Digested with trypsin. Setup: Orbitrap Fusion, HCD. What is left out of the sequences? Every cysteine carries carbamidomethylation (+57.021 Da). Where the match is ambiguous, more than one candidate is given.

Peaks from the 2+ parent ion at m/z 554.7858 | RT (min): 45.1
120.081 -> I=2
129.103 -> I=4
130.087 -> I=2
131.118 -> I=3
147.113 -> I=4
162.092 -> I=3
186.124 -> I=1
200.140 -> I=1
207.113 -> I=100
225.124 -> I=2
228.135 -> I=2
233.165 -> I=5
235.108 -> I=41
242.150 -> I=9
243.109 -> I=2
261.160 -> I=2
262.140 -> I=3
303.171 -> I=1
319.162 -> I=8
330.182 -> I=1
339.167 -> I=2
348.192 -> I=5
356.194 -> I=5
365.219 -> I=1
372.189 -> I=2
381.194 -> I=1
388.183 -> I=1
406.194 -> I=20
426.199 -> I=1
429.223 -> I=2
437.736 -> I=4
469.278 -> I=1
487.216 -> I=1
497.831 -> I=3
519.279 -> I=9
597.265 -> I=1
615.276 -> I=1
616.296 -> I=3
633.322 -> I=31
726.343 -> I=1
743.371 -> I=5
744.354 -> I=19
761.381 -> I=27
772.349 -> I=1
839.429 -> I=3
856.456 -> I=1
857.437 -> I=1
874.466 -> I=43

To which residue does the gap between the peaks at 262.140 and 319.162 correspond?
The spacing comes out at 57.022. That corresponds to glycine (G), residue mass 57.021.

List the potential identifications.
SFLQNLSGDK
Certainty: 0.99

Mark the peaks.
120.081: imm. F, 129.103: y1-H2O, 130.087: y1-NH3, 147.113: y1, 200.140: int(NL-CO), 207.113: a2, 228.135: int(NL), 233.165: int(FL-CO), 235.108: b2, 242.150: int(LQ), 243.109: int(QN), 261.160: int(FL), 262.140: y2, 319.162: y3, 330.182: b3-H2O, 348.192: b3, 356.194: int(LQN), 372.189: y7-H2O++, 381.194: y7++, 388.183: y4-H2O, 406.194: y4, 429.223: y8-NH3++, 437.736: y8++, 469.278: int(LQNL), 519.279: y5, 616.296: y6-NH3, 633.322: y6, 743.371: y7-H2O, 744.354: y7-NH3, 761.381: y7, 856.456: y8-H2O, 857.437: y8-NH3, 874.466: y8

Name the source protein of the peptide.
Chaperone protein HtpG (htpG, A0AA86AMI3, Sulfurospirillum multivorans), residues 101 to 110.

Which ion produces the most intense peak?
The peak at m/z 207.113 is the ion a2, which here means the first 2 residues (SF), charge 1+, minus CO.

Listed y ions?
y1, y2, y3, y4, y5, y6, y7 and y8.